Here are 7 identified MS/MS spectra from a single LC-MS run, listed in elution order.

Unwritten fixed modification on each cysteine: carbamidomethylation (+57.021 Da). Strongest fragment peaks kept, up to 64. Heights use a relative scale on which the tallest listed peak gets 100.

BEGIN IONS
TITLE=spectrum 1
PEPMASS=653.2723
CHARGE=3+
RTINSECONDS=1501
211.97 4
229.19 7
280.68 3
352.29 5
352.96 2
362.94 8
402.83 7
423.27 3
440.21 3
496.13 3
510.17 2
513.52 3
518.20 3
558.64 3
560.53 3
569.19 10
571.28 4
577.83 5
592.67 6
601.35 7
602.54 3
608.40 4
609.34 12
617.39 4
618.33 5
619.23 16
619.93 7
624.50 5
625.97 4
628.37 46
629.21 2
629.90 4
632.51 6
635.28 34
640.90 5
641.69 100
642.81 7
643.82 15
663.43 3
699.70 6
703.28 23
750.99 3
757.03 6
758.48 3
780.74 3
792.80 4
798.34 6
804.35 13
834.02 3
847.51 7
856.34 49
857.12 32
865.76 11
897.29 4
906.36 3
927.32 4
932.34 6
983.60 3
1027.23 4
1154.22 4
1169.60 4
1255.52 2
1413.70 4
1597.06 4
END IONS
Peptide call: NNPNSDDGPDQTPNESEK, good, 90%
Molecular formula: C76H116N24O37; Mass error: +0.9 ppm; Species: Nephila pilipes; Observed mass: 1956.795 Da
Fragment matches: 856.34 (y16-H2O 2+), 628.37 (b12 2+), 703.28 (y6), 619.23 (b12-H2O 2+), 804.35 (y7), 865.76 (y16 2+), 569.19 (b11-H2O 2+ or b11-NH3 2+), 229.19 (b2), 601.35 (y11 2+), 402.83 (y7 2+), 932.34 (y8), 757.03 (b7), 798.34 (b15 2+), 352.29 (y6 2+), 577.83 (b11 2+), 1154.22 (b11), 211.97 (b2-NH3), 906.36 (b17 2+), 440.21 (b4), 1255.52 (b12), 510.17 (b5-NH3)

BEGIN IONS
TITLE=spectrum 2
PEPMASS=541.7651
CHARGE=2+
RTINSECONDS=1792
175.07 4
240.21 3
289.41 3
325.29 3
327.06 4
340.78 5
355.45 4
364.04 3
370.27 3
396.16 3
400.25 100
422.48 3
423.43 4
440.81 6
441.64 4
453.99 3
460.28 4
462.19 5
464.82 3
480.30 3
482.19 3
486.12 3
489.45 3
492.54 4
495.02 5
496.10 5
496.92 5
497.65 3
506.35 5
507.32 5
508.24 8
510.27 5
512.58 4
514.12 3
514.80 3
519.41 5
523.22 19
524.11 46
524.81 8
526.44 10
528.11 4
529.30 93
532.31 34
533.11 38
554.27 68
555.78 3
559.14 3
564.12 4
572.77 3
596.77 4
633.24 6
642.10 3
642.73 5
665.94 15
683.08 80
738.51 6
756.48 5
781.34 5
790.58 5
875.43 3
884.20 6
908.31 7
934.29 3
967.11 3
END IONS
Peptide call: [Gln->pyro-Glu]-QQSNIEPQR, firm, 99%
Molecular formula: C44H71N15O17; Mass error: +0.4 ppm; Species: Nephila pilipes; Observed mass: 1081.516 Da
Fragment matches: 400.25 (y3), 529.30 (y4), 683.08 (b6), 554.27 (b5), 533.11 (p-H2O 2+), 908.31 (b8), 756.48 (y6), 175.07 (y1), 327.06 (b3), 240.21 (b2)

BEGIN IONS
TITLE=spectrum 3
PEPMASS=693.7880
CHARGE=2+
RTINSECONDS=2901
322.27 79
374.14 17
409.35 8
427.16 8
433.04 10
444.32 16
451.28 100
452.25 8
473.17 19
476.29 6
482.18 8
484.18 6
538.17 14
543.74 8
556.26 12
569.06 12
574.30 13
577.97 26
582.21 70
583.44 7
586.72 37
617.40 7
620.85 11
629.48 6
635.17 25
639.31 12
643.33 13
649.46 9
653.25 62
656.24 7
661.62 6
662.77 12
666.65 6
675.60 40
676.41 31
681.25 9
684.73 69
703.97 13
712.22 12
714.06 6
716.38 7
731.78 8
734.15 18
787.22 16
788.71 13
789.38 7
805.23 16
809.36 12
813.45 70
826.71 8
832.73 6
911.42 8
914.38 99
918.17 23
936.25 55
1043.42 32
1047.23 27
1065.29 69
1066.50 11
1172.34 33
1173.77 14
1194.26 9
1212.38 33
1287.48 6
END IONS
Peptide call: VDEETCAMEFR, firm, 99%
Molecular formula: C56H87N15O22S2; Mass error: +1.7 ppm; Species: Nephila pilipes; Observed mass: 1385.561 Da
Fragment matches: 451.28 (y3), 914.38 (y7), 322.27 (y2), 813.45 (y6), 582.21 (y4), 684.73 (p-H2O 2+), 1065.29 (b9), 653.25 (y5), 936.25 (b8), 586.72 (y9 2+), 1172.34 (y9), 1212.38 (b10), 1043.42 (y8), 1047.23 (b9-H2O), 635.17 (y10-H2O 2+ or y5-H2O), 473.17 (b4), 734.15 (b6), 787.22 (b7-H2O), 805.23 (b7), 574.30 (b5), 556.26 (b5-H2O), 452.25 (y3 isotope), 1287.48 (y10)

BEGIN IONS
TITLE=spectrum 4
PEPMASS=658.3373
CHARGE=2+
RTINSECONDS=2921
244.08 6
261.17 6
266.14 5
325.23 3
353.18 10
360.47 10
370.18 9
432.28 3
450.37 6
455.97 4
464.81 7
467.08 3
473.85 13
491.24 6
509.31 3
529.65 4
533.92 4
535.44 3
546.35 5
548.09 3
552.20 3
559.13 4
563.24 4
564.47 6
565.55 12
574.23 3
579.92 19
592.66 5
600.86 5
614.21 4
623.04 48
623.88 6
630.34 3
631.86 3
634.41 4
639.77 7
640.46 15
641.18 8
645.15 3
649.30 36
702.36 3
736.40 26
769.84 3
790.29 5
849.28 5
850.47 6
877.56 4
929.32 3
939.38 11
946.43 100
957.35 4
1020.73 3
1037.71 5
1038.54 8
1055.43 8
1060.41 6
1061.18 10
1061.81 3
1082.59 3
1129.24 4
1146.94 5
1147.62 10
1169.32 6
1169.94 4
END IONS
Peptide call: APSNPLSSAMVNK, firm, 99%
Molecular formula: C55H94N16O19S; Mass error: -0.1 ppm; Species: Nephila pilipes; Observed mass: 1314.660 Da
Fragment matches: 946.43 (y9), 623.04 (y12 2+), 736.40 (y7), 473.85 (y9 2+), 565.55 (y11-H2O 2+), 939.38 (b10-NH3), 1147.62 (y11), 353.18 (b4-NH3), 370.18 (b4), 1055.43 (b11), 1038.54 (b11-NH3), 491.24 (y4), 261.17 (y2), 1060.41 (y10), 244.08 (y2-NH3), 849.28 (y8), 563.24 (b6-NH3), 467.08 (b5)

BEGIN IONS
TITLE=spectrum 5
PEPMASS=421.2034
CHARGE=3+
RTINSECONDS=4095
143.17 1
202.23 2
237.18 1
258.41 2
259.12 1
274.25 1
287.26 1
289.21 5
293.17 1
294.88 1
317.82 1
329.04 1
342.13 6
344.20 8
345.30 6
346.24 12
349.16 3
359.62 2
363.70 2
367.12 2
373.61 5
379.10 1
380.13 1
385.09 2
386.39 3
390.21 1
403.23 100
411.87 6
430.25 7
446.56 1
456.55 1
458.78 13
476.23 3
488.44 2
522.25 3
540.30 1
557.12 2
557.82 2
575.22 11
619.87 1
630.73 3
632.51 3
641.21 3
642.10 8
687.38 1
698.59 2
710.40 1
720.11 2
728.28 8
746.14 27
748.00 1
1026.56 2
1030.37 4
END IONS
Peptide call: SMADAVGGGLGGNR, firm, 99%
Molecular formula: C49H84N18O19S; Mass error: +0.2 ppm; Species: Nephila pilipes; Observed mass: 1260.588 Da
Fragment matches: 403.23 (y4), 458.78 (b11 2+), 346.24 (y3), 575.22 (b6), 344.20 (y8 2+), 728.28 (b9-H2O), 430.25 (b10 2+), 373.61 (b9 2+), 289.21 (y2), 522.25 (y12 2+), 476.23 (b5), 202.23 (y4 2+), 687.38 (y8)

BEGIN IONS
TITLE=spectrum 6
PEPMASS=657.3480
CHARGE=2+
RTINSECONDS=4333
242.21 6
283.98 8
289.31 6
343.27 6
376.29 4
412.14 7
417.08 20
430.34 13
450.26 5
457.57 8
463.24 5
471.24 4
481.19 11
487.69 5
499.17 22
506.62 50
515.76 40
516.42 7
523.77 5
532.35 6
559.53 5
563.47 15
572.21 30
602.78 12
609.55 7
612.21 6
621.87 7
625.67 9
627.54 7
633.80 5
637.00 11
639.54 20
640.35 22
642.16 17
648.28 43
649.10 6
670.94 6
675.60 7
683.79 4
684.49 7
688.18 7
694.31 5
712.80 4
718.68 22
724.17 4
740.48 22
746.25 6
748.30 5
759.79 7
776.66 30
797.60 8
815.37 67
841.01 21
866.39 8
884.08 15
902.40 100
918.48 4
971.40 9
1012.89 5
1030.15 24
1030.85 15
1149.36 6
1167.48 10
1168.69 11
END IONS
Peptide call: GLIQSPQCSPVK, firm, 99%
Molecular formula: C56H96N16O18S; Mass error: +0.4 ppm; Species: Nephila pilipes; Observed mass: 1312.681 Da
Fragment matches: 902.40 (y8), 815.37 (y7), 648.28 (p-H2O 2+), 515.76 (y9 2+), 572.21 (y5-H2O or y10 2+), 499.17 (b5), 563.47 (y10-H2O 2+), 430.34 (y4), 481.19 (b5-H2O), 1167.48 (b11), 971.40 (b9), 866.39 (b8-H2O), 283.98 (b3), 343.27 (y3), 471.24 (a5), 724.17 (b7)

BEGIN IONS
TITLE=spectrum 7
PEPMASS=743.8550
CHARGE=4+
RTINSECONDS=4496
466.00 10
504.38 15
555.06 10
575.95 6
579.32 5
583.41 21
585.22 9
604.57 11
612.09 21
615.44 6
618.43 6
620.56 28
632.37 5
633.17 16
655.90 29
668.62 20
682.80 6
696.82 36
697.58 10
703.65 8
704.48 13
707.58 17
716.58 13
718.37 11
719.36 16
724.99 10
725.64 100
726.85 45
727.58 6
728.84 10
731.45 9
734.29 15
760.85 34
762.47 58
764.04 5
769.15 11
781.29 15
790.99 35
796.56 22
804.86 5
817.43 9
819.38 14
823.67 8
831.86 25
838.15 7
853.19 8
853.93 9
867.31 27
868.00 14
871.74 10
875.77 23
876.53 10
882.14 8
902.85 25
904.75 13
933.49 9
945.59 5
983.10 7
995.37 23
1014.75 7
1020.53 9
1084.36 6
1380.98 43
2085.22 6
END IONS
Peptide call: GQGQQEQGGLGGAAAAAAGGLGGYGAGQQGSGQR, firm, 99%
Molecular formula: C119H190N44O46; Mass error: +0.9 ppm; Observed mass: 2971.391 Da
Fragment matches: 725.64 (y16 2+), 762.47 (b18 2+), 696.82 (y15 2+), 790.99 (b19 2+), 760.85 (y17 2+), 655.90 (b15 2+), 620.56 (b14 2+), 867.31 (y20 2+ or b21-H2O 2+), 831.86 (y19 2+), 902.85 (y21 2+), 995.37 (y24 2+), 875.77 (b21 2+), 796.56 (y18 2+), 612.09 (y13 2+), 583.41 (y12 2+), 668.62 (y14 2+), 504.38 (y5), 819.38 (b20 2+), 904.75 (b22 2+), 555.06 (y11 2+), 817.43 (y8), 853.19 (b9-NH3), 1014.75 (b24 2+), 615.44 (y6-NH3), 945.59 (y10), 632.37 (y6)

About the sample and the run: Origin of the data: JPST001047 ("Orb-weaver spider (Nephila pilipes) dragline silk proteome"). Sample source (organism): Nephila pilipes. Digested with trypsin. MS/MS acquired on LTQ Orbitrap. The fragment scans are low resolution (about ±0.5 m/z).